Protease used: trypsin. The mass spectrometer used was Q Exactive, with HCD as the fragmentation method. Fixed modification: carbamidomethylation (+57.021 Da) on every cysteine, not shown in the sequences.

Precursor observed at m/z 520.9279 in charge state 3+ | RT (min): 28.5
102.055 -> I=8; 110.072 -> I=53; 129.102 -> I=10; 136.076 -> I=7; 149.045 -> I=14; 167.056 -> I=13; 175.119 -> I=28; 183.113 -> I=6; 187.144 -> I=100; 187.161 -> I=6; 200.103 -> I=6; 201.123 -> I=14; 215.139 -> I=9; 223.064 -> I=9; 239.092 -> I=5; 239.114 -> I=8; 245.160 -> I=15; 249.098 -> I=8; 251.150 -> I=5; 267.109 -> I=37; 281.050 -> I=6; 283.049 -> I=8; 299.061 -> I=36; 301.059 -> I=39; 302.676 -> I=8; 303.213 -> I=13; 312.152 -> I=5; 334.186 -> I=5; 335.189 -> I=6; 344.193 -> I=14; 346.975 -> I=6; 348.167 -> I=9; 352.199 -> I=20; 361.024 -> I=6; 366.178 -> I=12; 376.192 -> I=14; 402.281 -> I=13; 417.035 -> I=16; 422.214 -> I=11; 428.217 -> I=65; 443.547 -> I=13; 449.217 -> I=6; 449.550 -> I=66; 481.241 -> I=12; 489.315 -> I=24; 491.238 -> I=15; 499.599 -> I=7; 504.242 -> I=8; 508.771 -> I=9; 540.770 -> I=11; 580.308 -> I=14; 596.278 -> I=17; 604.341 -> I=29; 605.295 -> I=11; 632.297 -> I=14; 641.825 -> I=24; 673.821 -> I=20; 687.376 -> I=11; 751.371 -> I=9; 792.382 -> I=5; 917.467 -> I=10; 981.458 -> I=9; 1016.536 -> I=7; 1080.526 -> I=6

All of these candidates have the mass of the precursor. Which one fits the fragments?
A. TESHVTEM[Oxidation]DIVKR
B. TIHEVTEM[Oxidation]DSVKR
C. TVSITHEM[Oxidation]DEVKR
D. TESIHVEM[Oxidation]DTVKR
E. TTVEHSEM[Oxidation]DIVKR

B. Ion matches (b and y): 3 for A, 19 for B, 4 for C, 3 for D and 3 for E.

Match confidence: 99%
Labelled peaks: imm E = 102.055; imm H = 110.072; y1 = 175.119; internal VT-H2O = 183.113; a2 = 187.144; internal VT = 201.123; b2 = 215.139; internal HE-CO = 239.114; y4++ = 245.160; internal HE-H2O = 249.098; internal IH = 251.150; internal HE = 267.109; y5++ = 302.676; y2 = 303.213; b3-H2O = 334.186; y6-CH4SO++ = 344.193; internal HEV-H2O = 348.167; b3 = 352.199; internal HEV = 366.178; y6++ = 376.192; y3 = 402.281; y11+++ = 449.550; b4 = 481.241; y4 = 489.315; y8++ = 491.238; y9-CH4SO++ = 508.771; y9++ = 540.770; b5 = 580.308; y5 = 604.341; y10++ = 605.295; y11-CH4SO++ = 641.825; y11++ = 673.821; y6-CH4SO = 687.376; y6 = 751.371; b7-H2O = 792.382; y8-CH4SO = 917.467; y8 = 981.458; y9-CH4SO = 1016.536; y9 = 1080.526